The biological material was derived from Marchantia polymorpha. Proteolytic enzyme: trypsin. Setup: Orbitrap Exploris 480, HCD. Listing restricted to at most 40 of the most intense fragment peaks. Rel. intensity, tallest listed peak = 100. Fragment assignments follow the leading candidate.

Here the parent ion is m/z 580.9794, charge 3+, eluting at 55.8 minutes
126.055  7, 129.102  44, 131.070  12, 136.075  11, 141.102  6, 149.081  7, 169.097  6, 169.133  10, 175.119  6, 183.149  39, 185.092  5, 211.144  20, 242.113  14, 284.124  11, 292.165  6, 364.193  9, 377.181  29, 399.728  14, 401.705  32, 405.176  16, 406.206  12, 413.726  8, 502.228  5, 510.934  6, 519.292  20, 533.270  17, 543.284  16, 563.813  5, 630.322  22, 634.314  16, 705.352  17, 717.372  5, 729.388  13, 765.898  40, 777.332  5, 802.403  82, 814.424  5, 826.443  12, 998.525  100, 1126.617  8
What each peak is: 175.119 y1; 406.206 y4; 519.292 y5; 634.314 y6; 705.352 y7; 802.403 y8; 401.705 y8++; 998.525 y10; 1126.617 y11; 563.813 y11++; 717.372 y14++; 765.898 y15++; 510.934 y15+++; 814.424 y16++; 543.284 y16+++; 211.144 b2; 183.149 a2; 141.102 int(PA-CO); 169.097 int(PA); 185.092 int(PS); 242.113 int(PSG); 284.124 int(PAD); 292.165 int(YK); 405.176 int(PSGY); 502.228 int(PPSGY); 533.270 int(PSGYK); 630.322 int(PPSGYK); 136.075 immonium Y
Candidate peptides:
  LPPSGYKPVPADISSGR, 99%
Modifications: none
Elemental formula: C78H125N21O24
Precursor error: -2.4 ppm
Bonds covered: 11 of 16
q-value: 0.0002
Observed mass: 1739.916 Da
Residues the ladder does not order: S4-Y6, P8-V9, S14-G16